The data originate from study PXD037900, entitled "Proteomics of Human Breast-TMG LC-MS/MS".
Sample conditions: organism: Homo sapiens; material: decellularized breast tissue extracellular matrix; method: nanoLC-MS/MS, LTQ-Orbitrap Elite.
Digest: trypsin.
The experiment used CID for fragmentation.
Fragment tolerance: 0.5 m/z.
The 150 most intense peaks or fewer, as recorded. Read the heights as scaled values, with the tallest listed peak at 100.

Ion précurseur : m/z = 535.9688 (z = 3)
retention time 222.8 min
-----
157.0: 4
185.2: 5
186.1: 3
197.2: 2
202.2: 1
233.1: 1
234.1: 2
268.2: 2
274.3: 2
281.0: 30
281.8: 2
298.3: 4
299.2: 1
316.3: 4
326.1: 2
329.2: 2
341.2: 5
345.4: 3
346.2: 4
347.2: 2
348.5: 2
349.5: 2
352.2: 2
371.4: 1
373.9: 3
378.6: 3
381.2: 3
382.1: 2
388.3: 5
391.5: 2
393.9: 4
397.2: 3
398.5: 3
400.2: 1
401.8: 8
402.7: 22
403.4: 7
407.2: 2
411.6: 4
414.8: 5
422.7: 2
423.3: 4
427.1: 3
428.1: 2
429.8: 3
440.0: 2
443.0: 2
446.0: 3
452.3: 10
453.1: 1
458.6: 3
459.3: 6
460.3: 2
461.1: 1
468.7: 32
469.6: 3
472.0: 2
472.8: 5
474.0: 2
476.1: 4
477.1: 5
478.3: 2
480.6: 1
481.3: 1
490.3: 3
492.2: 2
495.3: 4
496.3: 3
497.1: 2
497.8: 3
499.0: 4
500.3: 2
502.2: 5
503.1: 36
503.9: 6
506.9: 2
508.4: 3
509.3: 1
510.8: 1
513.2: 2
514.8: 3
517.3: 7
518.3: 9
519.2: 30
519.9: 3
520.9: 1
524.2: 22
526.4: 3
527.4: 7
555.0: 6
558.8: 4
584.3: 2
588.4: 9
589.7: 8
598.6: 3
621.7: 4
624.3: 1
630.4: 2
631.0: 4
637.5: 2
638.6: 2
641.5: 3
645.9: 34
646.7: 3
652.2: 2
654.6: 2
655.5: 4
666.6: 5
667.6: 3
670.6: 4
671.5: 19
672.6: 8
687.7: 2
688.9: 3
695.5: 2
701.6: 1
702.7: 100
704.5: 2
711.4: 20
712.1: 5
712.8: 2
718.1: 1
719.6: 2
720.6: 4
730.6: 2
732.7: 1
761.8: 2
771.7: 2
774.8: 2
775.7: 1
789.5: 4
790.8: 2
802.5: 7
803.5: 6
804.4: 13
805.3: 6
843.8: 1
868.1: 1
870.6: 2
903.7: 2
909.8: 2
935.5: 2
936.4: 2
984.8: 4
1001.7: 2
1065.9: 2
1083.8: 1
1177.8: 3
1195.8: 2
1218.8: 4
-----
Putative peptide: ALIILFMTDEALQK
How sure: 99%
PTMs: none; Chemical formula: C74H124N16O21S; Error: -0.1 ppm; Share of listed intensity explained: 25%; Measured neutral mass: 1604.885 Da; Order not shown by the fragments: A1-L2, L12-K14
Ion assignments: 388.3 [y3]; 459.3 [y4]; 588.4 [y5]; 804.4 [y7]; 402.7 [y7++]; 711.4 [y12++]; 185.2 [b2]; 298.3 [b3]; 524.2 [b5]; 671.5 [b6]; 802.5 [b7]; 452.3 [b8++]; 645.9 [y11-H2O++]; 589.7 [y10-NH3++ or y10-H2O++]; 460.3 [y4 M+1]; 672.6 [b6 M+1]; 805.3 [y7 M+1]